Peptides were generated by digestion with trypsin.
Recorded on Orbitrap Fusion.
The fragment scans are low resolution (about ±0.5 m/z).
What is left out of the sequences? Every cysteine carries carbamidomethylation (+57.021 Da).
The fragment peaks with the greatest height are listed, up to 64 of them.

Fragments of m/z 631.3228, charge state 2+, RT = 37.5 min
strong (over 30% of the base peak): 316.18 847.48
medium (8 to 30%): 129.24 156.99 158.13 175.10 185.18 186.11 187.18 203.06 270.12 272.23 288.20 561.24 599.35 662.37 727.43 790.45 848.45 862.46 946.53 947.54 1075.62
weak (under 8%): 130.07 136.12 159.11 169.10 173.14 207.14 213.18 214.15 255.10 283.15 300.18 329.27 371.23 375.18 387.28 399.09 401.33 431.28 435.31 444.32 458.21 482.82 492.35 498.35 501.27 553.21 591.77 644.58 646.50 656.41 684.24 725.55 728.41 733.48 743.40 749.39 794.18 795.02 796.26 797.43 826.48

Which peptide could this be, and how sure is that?
SDLVGGATSVAER
Chance of being right: 0.99
Other possibilities: none close

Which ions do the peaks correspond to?
y3 at 375.18 | y5 at 561.24 | y6 at 662.37 | y7 at 733.48 | y8 at 790.45 | y9 at 847.48 | y10 at 946.53 | b2 at 203.06 | b3 at 316.18 | y1-NH3 at 158.13 | b2-H2O at 185.18 | a3 at 288.20 | a4 at 387.28 | a5 at 444.32 | a6 at 501.27 | y1 or a2 at 175.10 | y9 13C at 848.45 | y10 13C at 947.54

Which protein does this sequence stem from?
Acyl-CoA synthase (MSMEG_5114, A0R2H4), residues 31 to 43.

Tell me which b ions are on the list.
b2 and b3.

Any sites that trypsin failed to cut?
Count: 0.

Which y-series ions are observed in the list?
y3, y5, y6, y7, y8, y9 and y10.